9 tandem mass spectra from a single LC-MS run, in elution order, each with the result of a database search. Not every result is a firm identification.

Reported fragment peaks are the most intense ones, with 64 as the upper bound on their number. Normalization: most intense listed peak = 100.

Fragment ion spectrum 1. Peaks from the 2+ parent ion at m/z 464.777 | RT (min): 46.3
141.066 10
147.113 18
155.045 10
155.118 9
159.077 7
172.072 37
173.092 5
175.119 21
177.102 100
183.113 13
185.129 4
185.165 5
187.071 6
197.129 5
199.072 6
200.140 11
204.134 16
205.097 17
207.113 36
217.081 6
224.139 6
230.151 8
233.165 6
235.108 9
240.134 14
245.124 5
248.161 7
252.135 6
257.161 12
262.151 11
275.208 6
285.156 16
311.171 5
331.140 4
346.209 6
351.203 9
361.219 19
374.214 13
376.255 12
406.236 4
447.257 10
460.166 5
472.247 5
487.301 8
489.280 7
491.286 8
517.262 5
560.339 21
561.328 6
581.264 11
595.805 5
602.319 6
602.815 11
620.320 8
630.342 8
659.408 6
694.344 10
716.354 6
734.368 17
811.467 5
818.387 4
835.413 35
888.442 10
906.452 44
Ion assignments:
147.113 y1+
252.135 b3-H2O+
257.161 y2-H2O+
346.209 y3+
351.203 b4-H2O+
406.236 y8-H2O++
447.257 y4+
560.339 y5+
659.408 y6+
811.467 y8-H2O+
Rank 1: VST[Dehydrated]VLTAQK (less likely); or VS[Dehydrated]TVLTAQK (less likely)
The fragments leave the site open.

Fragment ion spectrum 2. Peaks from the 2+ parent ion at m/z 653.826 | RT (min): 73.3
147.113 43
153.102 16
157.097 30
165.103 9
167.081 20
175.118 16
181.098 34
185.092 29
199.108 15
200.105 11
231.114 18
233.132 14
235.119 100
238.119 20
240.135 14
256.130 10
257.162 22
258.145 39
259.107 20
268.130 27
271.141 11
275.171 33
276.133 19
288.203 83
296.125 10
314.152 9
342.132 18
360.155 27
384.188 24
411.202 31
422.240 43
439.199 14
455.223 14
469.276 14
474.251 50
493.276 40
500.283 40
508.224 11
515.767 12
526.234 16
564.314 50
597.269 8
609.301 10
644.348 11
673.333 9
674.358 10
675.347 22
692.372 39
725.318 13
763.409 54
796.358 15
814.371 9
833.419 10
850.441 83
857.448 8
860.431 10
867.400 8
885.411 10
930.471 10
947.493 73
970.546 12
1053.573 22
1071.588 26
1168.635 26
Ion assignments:
147.113 y1+
157.097 internal-PS-CO
167.081 internal-PS-H2O
181.098 internal-TP-H2O
185.092 internal-PS
199.108 internal-TP
200.105 internal-AQ
231.114 a2+
238.119 internal-PSA-H2O
256.130 internal-PSA
257.162 y2-H2O+
258.145 y2-NH3+
259.107 b2+
271.141 internal-AQA
275.171 y2+
276.133 internal-FQ
360.155 b3+
384.188 internal-PSAQ
422.240 y3+
439.199 b4-H2O+
455.223 internal-PSAQA
474.251 y9++
493.276 y4+
515.767 y10-H2O++
526.234 b5-H2O+
564.314 y5+
597.269 b6-H2O+
675.347 y6-NH3+
692.372 y6+
725.318 b7-H2O+
763.409 y7+
796.358 b8-H2O+
814.371 b8+
833.419 y8-NH3+
850.441 y8+
867.400 b9-H2O+
885.411 b9+
930.471 y9-NH3+
947.493 y9+
Rank 1: [Glu->pyro-Glu]-EFTPSAQAAFQK (more likely than not)

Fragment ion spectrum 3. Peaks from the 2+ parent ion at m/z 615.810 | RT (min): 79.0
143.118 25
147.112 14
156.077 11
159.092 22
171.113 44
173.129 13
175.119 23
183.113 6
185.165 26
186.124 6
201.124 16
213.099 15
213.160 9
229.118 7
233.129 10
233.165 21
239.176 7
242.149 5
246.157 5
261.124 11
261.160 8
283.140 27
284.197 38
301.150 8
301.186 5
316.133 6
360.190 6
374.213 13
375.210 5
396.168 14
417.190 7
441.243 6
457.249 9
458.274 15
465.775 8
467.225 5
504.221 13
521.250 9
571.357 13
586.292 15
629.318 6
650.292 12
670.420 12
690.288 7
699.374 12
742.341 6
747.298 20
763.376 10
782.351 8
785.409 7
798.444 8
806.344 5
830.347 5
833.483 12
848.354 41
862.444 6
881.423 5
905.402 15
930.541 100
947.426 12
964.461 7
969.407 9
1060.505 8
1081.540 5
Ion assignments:
143.118 a2+
156.077 y1+
171.113 b2+
213.099 y2+
284.197 b3+
417.190 y4+
504.221 y5+
690.288 y7+
747.298 y8+
830.347 y9-H2O+
848.354 y9+
947.426 y10+
1060.505 y11+
Rank 1: AVLVTGADSGFGH (almost certain)

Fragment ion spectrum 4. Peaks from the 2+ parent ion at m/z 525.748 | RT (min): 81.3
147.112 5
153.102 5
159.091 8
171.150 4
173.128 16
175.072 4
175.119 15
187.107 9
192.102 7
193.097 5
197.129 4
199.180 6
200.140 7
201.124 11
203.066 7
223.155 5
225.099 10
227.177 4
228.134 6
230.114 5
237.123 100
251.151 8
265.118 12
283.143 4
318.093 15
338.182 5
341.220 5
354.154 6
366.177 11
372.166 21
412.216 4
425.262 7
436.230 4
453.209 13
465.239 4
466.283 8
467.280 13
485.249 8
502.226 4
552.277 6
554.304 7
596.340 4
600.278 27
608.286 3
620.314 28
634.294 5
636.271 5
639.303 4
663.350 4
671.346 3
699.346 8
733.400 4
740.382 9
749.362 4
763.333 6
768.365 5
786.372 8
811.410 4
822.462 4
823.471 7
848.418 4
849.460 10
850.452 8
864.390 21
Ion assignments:
159.091 imm. W
175.072 a2+
175.119 y1+
203.066 b2+
318.093 b3+
620.314 y5+
733.400 y6+
848.418 y7+
Rank 1: SDDIGGLW[Dioxidation]R (less likely)

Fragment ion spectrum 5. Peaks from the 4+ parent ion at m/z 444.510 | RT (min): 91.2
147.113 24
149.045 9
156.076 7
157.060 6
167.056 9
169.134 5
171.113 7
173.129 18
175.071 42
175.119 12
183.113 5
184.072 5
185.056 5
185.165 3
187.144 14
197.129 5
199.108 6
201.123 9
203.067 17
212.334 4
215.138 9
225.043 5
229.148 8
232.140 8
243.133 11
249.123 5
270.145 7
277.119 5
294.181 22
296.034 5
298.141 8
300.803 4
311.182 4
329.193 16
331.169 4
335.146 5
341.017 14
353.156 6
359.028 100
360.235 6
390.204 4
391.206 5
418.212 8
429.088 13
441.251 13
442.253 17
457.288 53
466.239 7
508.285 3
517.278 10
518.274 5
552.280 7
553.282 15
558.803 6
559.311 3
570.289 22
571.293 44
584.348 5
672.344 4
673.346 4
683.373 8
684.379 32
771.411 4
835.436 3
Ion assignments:
147.113 y1+
171.113 a2+
199.108 b2+
229.148 y4++
360.235 y3+
457.288 y4+
508.285 b10-H2O++
558.803 b11-H2O++
835.436 b8+
Rank 1: TPSGLELHVVTALPGRK (less likely)

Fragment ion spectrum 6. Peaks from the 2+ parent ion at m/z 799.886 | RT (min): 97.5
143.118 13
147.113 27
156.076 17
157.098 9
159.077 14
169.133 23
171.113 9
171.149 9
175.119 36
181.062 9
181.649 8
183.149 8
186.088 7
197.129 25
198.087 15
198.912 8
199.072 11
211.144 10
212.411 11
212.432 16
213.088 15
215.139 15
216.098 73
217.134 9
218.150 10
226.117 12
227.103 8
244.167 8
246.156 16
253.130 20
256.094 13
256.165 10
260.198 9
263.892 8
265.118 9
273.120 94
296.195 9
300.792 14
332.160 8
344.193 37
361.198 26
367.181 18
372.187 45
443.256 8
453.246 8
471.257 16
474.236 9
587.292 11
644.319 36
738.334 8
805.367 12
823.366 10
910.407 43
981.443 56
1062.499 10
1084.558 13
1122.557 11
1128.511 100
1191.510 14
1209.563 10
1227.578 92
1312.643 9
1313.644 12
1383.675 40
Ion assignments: no ion series assigned
Rank 1: no confident match

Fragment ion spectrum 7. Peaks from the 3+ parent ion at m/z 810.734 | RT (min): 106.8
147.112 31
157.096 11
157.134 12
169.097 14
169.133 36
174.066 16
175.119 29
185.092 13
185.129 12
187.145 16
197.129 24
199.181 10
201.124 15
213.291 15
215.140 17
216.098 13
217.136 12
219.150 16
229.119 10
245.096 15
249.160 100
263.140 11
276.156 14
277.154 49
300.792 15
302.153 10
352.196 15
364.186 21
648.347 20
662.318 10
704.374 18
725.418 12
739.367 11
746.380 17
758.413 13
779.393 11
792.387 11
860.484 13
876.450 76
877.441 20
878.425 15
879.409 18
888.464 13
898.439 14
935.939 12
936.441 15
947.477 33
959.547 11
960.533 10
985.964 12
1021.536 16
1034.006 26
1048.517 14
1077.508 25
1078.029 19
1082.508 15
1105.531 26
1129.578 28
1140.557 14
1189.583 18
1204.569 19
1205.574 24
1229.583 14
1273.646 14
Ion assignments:
147.112 y1+
216.098 internal-GGT
249.160 a2+
276.156 y2+
277.154 b2+
364.186 b3+
648.347 y6+
779.393 y7+
876.450 y8+
935.939 y19++
936.441 y19++ isotope
947.477 y9+
1034.006 y21++
1077.508 y22++
Rank 1: YLSPVSAEGTQGGTIAPMTGTIEK with a sodium ion in place of a proton (+21.982 Da) (unlocalised) (about even)

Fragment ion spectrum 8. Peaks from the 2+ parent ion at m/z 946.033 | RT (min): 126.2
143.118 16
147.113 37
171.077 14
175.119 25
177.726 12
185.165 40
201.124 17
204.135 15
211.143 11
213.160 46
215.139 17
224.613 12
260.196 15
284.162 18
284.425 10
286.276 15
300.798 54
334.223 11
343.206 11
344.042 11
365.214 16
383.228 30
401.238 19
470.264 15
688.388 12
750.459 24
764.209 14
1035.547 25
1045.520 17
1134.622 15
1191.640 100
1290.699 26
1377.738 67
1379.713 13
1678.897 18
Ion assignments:
147.113 y1+
185.165 a2+
201.124 internal-IS
213.160 b2+
215.139 internal-TL
260.196 y2+
383.228 b4-H2O+
401.238 b4+
688.388 y6+
1035.547 y9+
1134.622 y10+
1191.640 y11+
1290.699 y12+
1377.738 y13+
1678.897 y16+
Rank 1: VISTLSVGVD[Dehydrated]HLALDEIK (highly likely)

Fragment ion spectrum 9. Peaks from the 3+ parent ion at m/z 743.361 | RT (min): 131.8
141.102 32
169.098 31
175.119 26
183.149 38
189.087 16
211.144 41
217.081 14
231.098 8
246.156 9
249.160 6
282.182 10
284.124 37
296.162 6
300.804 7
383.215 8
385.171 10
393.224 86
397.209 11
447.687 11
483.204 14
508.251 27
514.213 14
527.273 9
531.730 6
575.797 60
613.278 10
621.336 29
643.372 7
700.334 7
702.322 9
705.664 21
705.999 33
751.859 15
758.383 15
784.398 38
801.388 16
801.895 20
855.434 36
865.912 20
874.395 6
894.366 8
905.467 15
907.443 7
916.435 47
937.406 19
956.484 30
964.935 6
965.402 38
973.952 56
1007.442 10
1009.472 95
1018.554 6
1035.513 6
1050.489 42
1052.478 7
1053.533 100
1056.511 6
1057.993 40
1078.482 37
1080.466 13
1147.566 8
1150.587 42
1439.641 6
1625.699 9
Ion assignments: no ion series assigned
Rank 1: unidentified

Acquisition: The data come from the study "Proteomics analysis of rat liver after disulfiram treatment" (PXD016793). Species of origin: Rattus norvegicus. The study asks how long-term dietary disulfiram changes the liver proteome in relation to its anti-obesity effects. Male Sprague-Dawley rats were fed standard diet alone or supplemented with a low or high dose of disulfiram for 12 weeks (8 per group). Livers were analysed by label-free proteomics. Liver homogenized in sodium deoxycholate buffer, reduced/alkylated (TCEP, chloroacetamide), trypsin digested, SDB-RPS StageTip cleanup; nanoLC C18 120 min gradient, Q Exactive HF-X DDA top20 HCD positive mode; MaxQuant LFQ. The digestion used trypsin. Fragment ions were generated by HCD.